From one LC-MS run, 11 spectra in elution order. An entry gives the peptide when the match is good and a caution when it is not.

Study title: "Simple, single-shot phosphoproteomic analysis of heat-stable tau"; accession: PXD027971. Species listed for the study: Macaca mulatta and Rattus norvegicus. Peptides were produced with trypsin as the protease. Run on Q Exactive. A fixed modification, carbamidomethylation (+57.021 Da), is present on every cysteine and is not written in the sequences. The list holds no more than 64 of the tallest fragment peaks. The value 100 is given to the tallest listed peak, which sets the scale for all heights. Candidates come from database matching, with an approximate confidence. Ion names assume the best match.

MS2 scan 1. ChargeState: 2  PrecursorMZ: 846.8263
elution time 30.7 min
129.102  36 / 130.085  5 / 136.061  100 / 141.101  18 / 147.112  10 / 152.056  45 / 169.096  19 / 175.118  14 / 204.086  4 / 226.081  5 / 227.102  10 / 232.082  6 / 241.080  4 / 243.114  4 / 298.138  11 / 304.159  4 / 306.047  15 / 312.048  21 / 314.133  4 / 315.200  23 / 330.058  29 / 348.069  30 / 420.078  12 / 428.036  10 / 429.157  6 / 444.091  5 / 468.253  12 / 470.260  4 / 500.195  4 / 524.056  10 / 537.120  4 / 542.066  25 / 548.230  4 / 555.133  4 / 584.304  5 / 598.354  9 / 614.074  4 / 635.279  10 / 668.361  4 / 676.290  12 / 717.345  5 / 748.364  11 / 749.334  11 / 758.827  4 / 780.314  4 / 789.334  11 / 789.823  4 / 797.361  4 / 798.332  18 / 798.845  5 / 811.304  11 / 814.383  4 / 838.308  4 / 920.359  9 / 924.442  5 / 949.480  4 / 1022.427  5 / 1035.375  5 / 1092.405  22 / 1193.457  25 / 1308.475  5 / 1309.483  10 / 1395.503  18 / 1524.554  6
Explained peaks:
1193.457  y10
1092.405  y9
169.096  b2
1395.503  y12
141.101  a2
175.118  y1
676.290  y5
298.138  b3
811.304  y14(2+)
920.359  y7
429.157  int. PESD
1524.554  y13
1308.475  y11
1035.375  y8
304.159  y2
838.308  p-17(2+)
500.195  b5
314.133  int. PES
548.230  y4
Putative IDs: {"APESDTGDEDQDQ(deam)ER": "90%", "APESDTGDEDQ(deam)DQER": "5%"}
Modified residues: deamidation on Q13; Bonds covered: 12 of 14; Measured neutral mass: 1691.638 Da; Order taken from the database: E9-D10, D12-Q13

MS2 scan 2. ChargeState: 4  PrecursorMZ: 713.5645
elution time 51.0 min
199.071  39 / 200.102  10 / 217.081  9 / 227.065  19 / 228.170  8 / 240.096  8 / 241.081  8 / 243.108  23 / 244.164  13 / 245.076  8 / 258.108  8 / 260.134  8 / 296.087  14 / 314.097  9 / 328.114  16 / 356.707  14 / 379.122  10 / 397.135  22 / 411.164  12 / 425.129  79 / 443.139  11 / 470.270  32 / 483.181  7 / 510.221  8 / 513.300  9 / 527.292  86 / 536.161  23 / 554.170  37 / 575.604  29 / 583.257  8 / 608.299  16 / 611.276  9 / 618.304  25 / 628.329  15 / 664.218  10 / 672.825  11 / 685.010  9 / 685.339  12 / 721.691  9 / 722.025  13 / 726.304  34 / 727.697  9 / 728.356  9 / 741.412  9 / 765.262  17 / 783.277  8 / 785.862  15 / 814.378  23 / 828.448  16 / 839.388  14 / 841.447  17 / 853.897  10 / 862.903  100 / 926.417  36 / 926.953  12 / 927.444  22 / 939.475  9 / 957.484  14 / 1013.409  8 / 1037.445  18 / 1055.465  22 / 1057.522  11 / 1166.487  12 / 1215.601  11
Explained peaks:
862.903  y17(2+)
527.292  y5
470.270  y4
575.604  y17(3+)
618.304  y18(3+)
814.378  y16(2+)
227.065  b2-18
841.447  y8
608.299  y12(2+)
785.862  y15(2+)
356.707  y7(2+)
685.339  y20(3+) iso1
926.953  y18(2+)
1057.522  y10
672.825  y13(2+)
443.139  b4-98
1215.601  y12
853.897  y17-18(2+)
727.697  y21(3+)
217.081  a2
685.010  y20(3+)
314.097  b3-98
510.221  int. PGPEE
245.076  b2
258.108  int. EQ
240.096  int. EQ-18
228.170  int. VK
Putative IDs: {"EDS(ph)EEQTVKPGPEEGTSEEGKGPPTR isolated at M+1": "70%", "EDSEEQT(ph)VKPGPEEGTSEEGKGPPTR isolated at M+1": "30%"}
Measured neutral mass: 2850.229 Da (M+1 peak)

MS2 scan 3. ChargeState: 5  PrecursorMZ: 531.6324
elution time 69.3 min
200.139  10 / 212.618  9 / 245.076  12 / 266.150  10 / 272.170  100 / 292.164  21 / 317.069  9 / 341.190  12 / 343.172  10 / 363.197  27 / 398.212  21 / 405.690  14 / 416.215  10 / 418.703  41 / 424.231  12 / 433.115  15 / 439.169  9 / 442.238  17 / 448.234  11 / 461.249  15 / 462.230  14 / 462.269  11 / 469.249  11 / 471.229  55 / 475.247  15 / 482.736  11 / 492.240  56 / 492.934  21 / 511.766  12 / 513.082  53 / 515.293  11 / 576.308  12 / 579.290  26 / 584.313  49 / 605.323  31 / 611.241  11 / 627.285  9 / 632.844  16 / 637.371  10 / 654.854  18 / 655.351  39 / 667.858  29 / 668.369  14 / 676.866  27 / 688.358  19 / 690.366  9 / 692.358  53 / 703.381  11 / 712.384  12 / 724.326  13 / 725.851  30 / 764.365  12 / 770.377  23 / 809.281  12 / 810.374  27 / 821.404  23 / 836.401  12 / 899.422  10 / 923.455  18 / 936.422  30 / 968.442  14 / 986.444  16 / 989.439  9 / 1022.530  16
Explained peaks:
272.170  y2
810.374  b8
923.455  b9
442.238  y4-98
1022.530  b10
405.690  b8(2+)
462.230  b9(2+)
341.190  y3-98
511.766  b10(2+)
200.139  b2
416.215  b4
439.169  y3
Putative IDs: {"AKTDHGAEIVYKS(ph)PVVS(ph)GDTS(ph)PR": "55%", "AKTDHGAEIVY(ph)KSPVVS(ph)GDTS(ph)PR": "10%"}
Measured neutral mass: 2653.126 Da

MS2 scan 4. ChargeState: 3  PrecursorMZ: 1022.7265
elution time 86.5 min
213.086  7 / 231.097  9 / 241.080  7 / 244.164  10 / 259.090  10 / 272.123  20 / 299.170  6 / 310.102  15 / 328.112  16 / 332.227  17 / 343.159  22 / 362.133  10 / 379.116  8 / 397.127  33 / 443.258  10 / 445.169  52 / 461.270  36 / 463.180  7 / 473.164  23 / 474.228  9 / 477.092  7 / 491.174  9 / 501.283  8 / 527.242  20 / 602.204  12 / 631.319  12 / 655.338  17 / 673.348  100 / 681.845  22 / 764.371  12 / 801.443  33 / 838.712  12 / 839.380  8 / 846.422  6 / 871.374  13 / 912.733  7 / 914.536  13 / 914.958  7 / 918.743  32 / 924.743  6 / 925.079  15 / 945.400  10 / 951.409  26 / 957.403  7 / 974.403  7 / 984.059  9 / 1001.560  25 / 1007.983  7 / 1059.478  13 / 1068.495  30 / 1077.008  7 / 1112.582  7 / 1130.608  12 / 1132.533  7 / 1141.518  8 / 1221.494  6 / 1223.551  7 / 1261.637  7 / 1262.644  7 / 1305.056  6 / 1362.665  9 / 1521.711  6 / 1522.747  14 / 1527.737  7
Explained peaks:
673.348  y6
461.270  y4
801.443  y7
1001.560  y9
681.845  y12(2+)
527.242  int. PDEGK
655.338  y6-18
332.227  y3
328.112  b3-98
914.536  y8
1130.608  y10
631.319  y11(2+)
259.090  b2
443.258  y4-18
1362.665  y12
231.097  a2
491.174  b4-98
501.283  y9(2+)
914.958  y16(2+)
1007.983  y18(2+)
241.080  b2-18
213.086  int. PD
1262.644  y11 iso1
1112.582  y10-18
1261.637  y11
846.422  y15(2+)
Putative IDs: {"EES(ph)YES(ph)S(ph)GEHESLTMESLKPDEGKK": "90%"}
Modified residues: phosphorylation on S3, phosphorylation on S6 and phosphorylation on S7; Bonds covered: 13 of 24; Measured neutral mass: 3065.158 Da; Order taken from the database: S3-S7, G8-E9, E11-L13, P20-D21, G23-K25

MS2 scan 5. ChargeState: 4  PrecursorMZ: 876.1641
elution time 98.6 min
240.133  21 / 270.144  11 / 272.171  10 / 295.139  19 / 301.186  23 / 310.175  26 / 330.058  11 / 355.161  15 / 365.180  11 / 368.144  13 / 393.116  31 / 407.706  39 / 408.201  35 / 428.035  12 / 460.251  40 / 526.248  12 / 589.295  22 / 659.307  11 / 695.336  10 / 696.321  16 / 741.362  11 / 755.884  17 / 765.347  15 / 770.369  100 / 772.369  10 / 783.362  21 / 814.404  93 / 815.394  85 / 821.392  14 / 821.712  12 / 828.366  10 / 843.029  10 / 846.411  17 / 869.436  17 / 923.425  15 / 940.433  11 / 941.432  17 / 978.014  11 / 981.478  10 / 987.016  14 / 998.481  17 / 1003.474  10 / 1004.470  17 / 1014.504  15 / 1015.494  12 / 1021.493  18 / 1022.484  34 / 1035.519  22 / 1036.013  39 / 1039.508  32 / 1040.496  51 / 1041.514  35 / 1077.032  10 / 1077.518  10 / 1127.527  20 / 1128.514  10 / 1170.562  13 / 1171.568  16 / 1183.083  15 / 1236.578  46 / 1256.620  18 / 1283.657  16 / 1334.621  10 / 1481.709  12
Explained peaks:
814.404  y7
460.251  y4
1036.013  y19(2+) iso1
407.706  y7(2+)
1041.514  y10
1022.484  b10-17
1039.508  b10
589.295  y5
1035.519  y19(2+)
240.133  b2-18
1021.493  b10-18
1283.657  y12
1171.568  y11 iso1
765.347  b7-17
355.161  int. PQE
1183.083  y22-98(2+)
1170.562  y11
821.712  y22(3+)
1481.709  y28-98(2+)
940.433  b9
270.144  b5(2+)
1077.032  y20-98(2+)
1334.621  b13-98
Putative IDs: {"EKSPPDQSAVPN(deam)T(ph)PPS(ph)TPVKLEGGLPQEPTSR": "45%", "EKSPPDQ(deam)SAVPNT(ph)PPS(ph)TPVKLEGGLPQEPTSR": "20%", "EKSPPDQSAVPNT(ph)PPST(ph)PVKLEGGLPQEPTSR isolated at M+1": "10%", "EKSPPDQSAVPNT(ph)PPS(ph)TPVKLEGGLPQEPTSR isolated at M+1": "10%"}
Measured neutral mass: 3500.627 Da

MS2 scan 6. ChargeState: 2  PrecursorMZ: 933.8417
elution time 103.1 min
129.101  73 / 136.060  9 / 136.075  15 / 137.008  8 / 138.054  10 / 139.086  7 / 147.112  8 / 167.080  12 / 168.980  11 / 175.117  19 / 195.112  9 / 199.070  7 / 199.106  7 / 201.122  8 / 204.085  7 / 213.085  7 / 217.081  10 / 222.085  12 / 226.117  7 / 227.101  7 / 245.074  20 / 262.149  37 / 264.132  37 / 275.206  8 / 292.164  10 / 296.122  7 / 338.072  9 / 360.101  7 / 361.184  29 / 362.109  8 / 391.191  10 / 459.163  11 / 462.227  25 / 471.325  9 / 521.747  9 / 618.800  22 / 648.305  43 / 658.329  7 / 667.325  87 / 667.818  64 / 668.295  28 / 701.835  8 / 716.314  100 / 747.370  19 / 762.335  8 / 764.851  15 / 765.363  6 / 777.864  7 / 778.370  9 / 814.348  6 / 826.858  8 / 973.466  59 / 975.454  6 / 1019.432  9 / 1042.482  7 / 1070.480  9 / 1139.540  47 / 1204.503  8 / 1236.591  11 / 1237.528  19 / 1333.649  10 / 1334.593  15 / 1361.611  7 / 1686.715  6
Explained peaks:
716.314  y12(2+)
667.325  y12-98(2+)
973.466  y8
1139.540  y10-98
648.305  y5
262.149  y2
462.227  y4
618.800  y11-98(2+)
747.370  y6
175.117  y1
459.163  int. S(ph)PPP
1236.591  y11-98
292.164  int. PPP
217.081  int. ES
391.191  y3
1333.649  y12-98
338.072  b3-98
521.747  y9-98(2+)
195.112  int. PP
362.109  int. S(ph)PP
199.106  int. PE-28
227.101  int. PE
1042.482  y9-98
199.070  int. ES-18
Putative IDs: {"S(ph)TS(ph)PPPS(ph)PEVWAESR": "70%", "ST(ph)S(ph)PPPS(ph)PEVWAESR": "20%", "S(ph)T(ph)SPPPS(ph)PEVWAESR": "10%"}
Measured neutral mass: 1865.669 Da

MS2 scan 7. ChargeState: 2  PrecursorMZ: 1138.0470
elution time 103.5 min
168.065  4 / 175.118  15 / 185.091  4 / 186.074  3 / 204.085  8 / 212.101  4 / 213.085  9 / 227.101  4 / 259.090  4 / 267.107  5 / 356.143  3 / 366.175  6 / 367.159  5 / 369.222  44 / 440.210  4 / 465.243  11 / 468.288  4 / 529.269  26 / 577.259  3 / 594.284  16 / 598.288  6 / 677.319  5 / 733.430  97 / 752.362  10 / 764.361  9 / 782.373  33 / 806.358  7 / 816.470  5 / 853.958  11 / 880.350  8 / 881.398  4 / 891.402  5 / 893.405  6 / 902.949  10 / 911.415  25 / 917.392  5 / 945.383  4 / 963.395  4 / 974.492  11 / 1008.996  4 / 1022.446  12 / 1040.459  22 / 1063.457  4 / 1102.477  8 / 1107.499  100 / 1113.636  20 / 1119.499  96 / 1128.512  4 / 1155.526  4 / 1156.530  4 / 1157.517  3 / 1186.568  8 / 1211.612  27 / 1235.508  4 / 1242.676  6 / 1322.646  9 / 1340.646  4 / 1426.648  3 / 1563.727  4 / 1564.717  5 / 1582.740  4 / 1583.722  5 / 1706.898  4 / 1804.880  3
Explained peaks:
733.430  y7
369.222  y3
1211.612  y11
1113.636  y11-98
594.284  int. PGPNVE
175.118  y1
853.958  y17-98(2+)
465.243  int. PGPNV
902.949  y17(2+)
1322.646  y12-18
1242.676  y12-98
366.175  int. PGPN
367.159  int. PDPG
816.470  y8-98
917.392  b9-17
468.288  y4
1128.512  p-18(2+)
1706.898  y17-98
1063.457  b10
1340.646  y12
1008.996  y19(2+)
440.210  int. PNVE
1804.880  y17
Putative IDs: {"QEPDPGPNVEPSIT(ph)PPAVPPR isolated at M+1": "60%", "Q(deam)EPDPGPNVEPSIT(ph)PPAVPPR": "25%"}
Measured neutral mass: 2274.079 Da (M+1 peak)

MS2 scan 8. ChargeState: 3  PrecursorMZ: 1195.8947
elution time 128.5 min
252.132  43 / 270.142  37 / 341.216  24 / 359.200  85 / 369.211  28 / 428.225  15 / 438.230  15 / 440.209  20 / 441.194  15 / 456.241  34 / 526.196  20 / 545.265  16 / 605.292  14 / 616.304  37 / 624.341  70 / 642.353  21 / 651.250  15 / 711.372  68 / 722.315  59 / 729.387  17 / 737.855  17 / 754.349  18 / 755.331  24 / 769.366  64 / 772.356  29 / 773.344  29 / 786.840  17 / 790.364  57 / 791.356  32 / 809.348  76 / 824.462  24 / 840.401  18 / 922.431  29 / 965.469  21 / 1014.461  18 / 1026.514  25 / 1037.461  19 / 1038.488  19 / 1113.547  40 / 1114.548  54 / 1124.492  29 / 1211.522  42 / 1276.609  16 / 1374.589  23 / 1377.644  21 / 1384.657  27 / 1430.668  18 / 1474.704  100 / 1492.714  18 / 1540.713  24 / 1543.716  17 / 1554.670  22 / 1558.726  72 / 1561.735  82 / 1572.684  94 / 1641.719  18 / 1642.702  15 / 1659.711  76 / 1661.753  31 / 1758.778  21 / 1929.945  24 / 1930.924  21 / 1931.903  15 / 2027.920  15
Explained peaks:
1474.704  y14-98
1572.684  y14
359.200  y3
1561.735  y15-98
1659.711  y15
809.348  y7
1558.726  b15
624.341  y6-98
711.372  y7-98
722.315  y6
790.364  b8
1114.548  y11-98 iso1
252.132  int. PTA-18
1211.522  y11
1113.547  y11-98
270.142  int. PTA
616.304  int. PGLYNA
456.241  int. PTAVS
1124.492  y10
922.431  y8
772.356  b8-18
773.344  b8-17
369.211  int. PTAV
1026.514  y10-98
824.462  y8-98
1540.713  b15-18
1929.945  y19-98
1374.589  y12
1554.670  y14-18
965.469  y19-98(2+)
1758.778  y16
1377.644  y13-98
526.196  y4
1037.461  y9
1430.668  b14
1014.461  y19(2+)
1641.719  y15-18
786.840  y14(2+)
737.855  y14-98(2+)
545.265  int. PGLYN
1276.609  y12-98
428.225  y4-98
2027.920  y19
1642.702  y15-17
441.194  int. PVQ(deam)D
605.292  b6
Putative IDs: {"SSPGLYNAPVQ(deam)DSLQPTAVSPTYSSDISPVS(ph)PSR": "50%", "SSPGLYNAPVQDSLQ(deam)PTAVSPTYSSDISPVS(ph)PSR": "25%", "SSPGLYNAPVQDSLQPTAVSPTYSSDISPVS(ph)PSR isolated at M+1": "15%"}
Measured neutral mass: 3584.662 Da

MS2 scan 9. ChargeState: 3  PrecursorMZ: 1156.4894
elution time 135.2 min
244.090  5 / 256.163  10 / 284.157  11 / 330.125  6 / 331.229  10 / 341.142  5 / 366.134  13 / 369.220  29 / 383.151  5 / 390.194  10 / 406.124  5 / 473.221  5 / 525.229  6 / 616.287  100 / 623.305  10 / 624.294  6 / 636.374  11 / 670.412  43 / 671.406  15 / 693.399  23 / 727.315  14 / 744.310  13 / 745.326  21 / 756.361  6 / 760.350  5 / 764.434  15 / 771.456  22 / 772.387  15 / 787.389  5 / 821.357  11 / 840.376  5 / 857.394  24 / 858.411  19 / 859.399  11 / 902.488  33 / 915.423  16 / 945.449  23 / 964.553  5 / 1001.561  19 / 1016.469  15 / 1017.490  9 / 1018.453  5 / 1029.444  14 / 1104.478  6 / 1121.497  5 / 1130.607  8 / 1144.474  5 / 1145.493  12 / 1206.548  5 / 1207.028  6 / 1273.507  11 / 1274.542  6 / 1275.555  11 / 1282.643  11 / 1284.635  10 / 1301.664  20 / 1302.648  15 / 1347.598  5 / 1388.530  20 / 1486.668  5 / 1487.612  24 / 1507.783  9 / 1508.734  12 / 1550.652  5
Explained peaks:
616.287  y5
857.394  b8
945.449  y8
745.326  y6
858.411  y7
1016.469  y9
727.315  y6-18
1275.555  y11 iso1
390.194  y3
623.305  b6-18
1274.542  y11
624.294  b6-17
756.361  b7
525.229  b5-17
330.125  int. EEA
1550.652  y13
473.221  y8(2+)
341.142  int. PEN
840.376  b8-17
406.124  int. EM(ox)E
Putative IDs: {"EAINNVDTSSS(ph)DFTILQEM(ox)EEASLEPENEK isolated at M+2": "20%", "EAINNVDTS(ph)SSDFTILQEM(ox)EEASLEPENEK isolated at M+2": "15%", "EAINNVDTSS(ph)SDFTILQEM(ox)EEASLEPENEK isolated at M+2": "15%", "EAIN(deam)NVDTS(ph)SSDFTILQEM(ox)EEASLEPENEK isolated at M+1": "10%"}
Measured neutral mass: 3466.446 Da (M+2 peak)

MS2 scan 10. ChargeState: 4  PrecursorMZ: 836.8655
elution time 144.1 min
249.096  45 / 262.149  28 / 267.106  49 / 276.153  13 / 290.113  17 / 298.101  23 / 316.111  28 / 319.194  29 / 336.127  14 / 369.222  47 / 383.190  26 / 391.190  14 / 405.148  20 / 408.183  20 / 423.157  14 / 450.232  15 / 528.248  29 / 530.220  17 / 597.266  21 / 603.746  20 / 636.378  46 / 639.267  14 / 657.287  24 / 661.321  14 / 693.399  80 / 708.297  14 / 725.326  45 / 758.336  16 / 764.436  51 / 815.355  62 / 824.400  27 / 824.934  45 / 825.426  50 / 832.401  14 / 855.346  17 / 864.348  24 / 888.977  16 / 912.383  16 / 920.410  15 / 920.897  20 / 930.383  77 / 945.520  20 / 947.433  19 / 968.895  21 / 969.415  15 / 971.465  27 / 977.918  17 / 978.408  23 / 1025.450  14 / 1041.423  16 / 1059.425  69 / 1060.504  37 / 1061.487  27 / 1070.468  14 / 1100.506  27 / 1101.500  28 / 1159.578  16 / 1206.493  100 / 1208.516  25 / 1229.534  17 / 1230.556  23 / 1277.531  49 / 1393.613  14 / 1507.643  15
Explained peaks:
1206.493  y10
930.383  y8
1059.425  y9
815.355  y7
267.106  b2
1277.531  y11
249.096  b2-18
528.248  y4
262.149  y2
657.287  y5
864.348  b16(2+)
968.895  b18-18(2+)
603.746  y10(2+)
408.183  y7(2+)
920.897  b17(2+)
977.918  b18(2+)
855.346  b16-18(2+)
530.220  y9(2+)
1041.423  y9-18
758.336  y6
912.383  y8-18
336.127  b3-98
423.157  b4-98
639.267  y11(2+)
391.190  y3
1025.450  b19-18(2+)
Putative IDs: {"EHS(ph)SPSN(deam)SGTQHVQGIINLAFEDGTEHESR": "50%", "EHS(ph)SPSNSGTQHVQ(deam)GIINLAFEDGTEHESR": "15%", "EHS(ph)SPSNSGTQ(deam)HVQGIINLAFEDGTEHESR": "10%"}
Measured neutral mass: 3343.433 Da

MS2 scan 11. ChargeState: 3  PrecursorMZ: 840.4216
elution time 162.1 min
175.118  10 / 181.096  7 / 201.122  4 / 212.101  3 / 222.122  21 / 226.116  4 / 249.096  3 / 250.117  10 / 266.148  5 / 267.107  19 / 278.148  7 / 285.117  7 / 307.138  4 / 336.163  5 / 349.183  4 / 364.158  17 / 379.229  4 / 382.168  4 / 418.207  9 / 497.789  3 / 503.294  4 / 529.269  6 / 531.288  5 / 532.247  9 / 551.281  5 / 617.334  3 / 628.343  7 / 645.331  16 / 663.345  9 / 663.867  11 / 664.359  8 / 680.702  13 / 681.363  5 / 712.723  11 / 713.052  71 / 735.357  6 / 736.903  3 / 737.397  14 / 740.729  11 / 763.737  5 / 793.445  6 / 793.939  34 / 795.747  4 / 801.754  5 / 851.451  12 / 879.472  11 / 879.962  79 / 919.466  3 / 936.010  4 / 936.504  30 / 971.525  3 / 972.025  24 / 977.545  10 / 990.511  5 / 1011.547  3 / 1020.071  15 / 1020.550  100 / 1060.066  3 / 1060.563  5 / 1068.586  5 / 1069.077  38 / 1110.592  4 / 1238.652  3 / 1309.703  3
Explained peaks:
1020.550  y20(2+)
879.962  y17(2+)
1069.077  y21(2+)
793.939  y15(2+)
936.504  y18(2+)
972.025  y19(2+)
737.397  y14(2+)
851.451  y16(2+)
663.867  y13(2+)
175.118  y1
977.545  y9-17
663.345  b8-98
628.343  y12(2+)
285.117  b4-98
181.096  y3(2+)
529.269  y5
551.281  int. PPALGD
266.148  int. PPA
1060.563  y21-17(2+)
379.229  int. PPAL
382.168  b5-98
226.116  int. PAG
1110.592  y22-98(2+)
1011.547  y20-18(2+)
1238.652  y12-17
497.789  y9(2+)
1309.703  y13-17
1060.066  y21-18(2+)
Putative IDs: {"GGST(ph)PPALGDLFAGGFPVLRPAGQ(deam)R": "90%"}
Modified residues: phosphorylation on T4 and deamidation on Q24; Bonds covered: 14 of 24; Measured neutral mass: 2518.243 Da; Order taken from the database: G1-T4, G14-F16, P17-R20, P21-A22, G23-Q24